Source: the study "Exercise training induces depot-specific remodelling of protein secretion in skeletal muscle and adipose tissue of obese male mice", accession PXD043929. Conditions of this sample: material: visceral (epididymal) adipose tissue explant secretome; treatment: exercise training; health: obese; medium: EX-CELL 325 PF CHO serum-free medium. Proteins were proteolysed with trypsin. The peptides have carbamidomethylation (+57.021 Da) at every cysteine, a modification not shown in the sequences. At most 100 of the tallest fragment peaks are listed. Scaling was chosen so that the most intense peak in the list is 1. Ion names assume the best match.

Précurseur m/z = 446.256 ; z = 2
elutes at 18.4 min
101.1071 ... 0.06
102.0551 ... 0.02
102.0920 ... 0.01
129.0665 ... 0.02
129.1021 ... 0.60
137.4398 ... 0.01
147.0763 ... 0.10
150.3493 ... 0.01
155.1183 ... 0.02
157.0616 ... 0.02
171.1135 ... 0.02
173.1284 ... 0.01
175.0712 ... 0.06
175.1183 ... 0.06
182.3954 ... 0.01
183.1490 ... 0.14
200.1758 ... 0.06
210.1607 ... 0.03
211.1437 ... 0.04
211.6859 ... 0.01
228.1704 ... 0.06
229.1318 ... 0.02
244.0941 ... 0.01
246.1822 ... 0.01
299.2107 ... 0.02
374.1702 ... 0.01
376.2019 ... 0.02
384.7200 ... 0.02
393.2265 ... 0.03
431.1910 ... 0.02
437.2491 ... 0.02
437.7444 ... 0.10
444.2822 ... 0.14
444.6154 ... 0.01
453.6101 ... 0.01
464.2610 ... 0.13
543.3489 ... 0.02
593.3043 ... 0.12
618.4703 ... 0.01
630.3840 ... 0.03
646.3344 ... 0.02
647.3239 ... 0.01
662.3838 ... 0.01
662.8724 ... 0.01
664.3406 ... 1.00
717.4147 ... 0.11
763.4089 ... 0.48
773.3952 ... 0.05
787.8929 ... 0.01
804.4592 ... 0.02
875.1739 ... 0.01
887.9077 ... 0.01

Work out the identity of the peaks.
mz,ion
175.1183,y1
393.2265,y3
464.2610,y4
593.3043,y5
664.3406,y6
763.4089,y7
228.1704,b2
299.2107,b3
229.1318,y2-17
376.2019,y3-17
646.3344,y6-18
210.1607,b2-18
211.1437,b2-17
101.1071,a1
200.1758,a2
437.2491,parent-18^2
437.7444,parent-17^2
171.1135,int. VA
102.0551,imm E

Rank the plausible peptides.
KVAEAFAR
Confidence: 99%
Alternative assignments: n/a

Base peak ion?
m/z 664.3406 is due to y6, that is, the last 6 residues (AEAFAR), charge 1+.